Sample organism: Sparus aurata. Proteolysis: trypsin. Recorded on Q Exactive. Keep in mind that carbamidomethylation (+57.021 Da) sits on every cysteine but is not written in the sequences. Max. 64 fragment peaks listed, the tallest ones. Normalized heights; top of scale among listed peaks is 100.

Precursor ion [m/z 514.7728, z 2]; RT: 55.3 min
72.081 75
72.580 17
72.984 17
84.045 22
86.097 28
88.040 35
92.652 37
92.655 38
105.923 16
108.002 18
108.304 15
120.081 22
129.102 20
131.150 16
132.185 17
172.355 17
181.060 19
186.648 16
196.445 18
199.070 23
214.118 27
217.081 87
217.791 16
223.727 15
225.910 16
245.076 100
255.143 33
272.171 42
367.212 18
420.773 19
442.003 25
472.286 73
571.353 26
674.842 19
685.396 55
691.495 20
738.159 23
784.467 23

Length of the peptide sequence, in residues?
The peptide has 9 residues.

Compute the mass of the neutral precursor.
In daltons, 1027.531, from (m/z − 1.00728) × 2.

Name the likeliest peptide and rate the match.
  DEVNVSLPR - very strong

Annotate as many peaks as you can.
272.171 [y2], 472.286 [y4], 571.353 [y5], 685.396 [y6], 784.467 [y7], 245.076 [b2], 255.143 [y2-NH3], 88.040 [a1], 217.081 [a2], 214.118 [int. VN], 72.081 [V immonium], 84.045 [E-H2O immonium], 86.097 [L/I immonium]

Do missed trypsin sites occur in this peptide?
Missed cleavages: none.

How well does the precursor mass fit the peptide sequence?
The m/z calculates to 514.7722, so the error is +1.2 ppm.

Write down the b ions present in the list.
b2.

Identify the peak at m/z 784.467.
The peak at m/z 784.467 is assigned to y7, which represents the last 7 residues (VNVSLPR), charge 1+.